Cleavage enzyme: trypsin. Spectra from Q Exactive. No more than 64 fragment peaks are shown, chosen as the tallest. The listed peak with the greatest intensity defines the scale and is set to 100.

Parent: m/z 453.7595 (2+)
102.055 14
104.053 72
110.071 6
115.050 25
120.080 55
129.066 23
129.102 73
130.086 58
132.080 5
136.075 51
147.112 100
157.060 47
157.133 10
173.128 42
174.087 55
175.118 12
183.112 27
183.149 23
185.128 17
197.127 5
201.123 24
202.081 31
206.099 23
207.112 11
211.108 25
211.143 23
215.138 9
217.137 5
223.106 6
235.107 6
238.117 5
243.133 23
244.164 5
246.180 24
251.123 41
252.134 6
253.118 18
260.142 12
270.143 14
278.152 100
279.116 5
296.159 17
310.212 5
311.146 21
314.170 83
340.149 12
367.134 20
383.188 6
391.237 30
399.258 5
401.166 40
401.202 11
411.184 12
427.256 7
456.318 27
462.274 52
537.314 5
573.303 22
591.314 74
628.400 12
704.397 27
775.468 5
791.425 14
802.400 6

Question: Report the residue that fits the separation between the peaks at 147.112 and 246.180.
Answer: Observed difference: 99.068. Matching residue: valine (V). Residue mass: 99.068.

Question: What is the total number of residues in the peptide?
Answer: Residues: 8.

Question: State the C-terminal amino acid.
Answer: K, lysine.

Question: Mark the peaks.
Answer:
147.11  y(1) +K
246.18  y(2) +V
456.32  y(4) +PI
628.40  y(6) +AT
775.47  y(7) +F
279.12  b(2) +MF
129.10  y(1)-H2O
130.09  y(1)-NH3
251.12  a(2)
252.13  int(ATP-H2O)
270.14  int(ATP)
310.21  int(PIV)
104.05  immonium M
120.08  immonium F

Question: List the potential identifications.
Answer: MFATPIVK
Certainty: 99%
Alternatives: none found
Further peaks fit a co-eluting peptide: NSLEALMK/2 at m/z 453.24, with b(2) 202.08, y(2) 278.15, y(3) 391.24, y(4) 462.27, y(5) 591.31, y(6) 704.40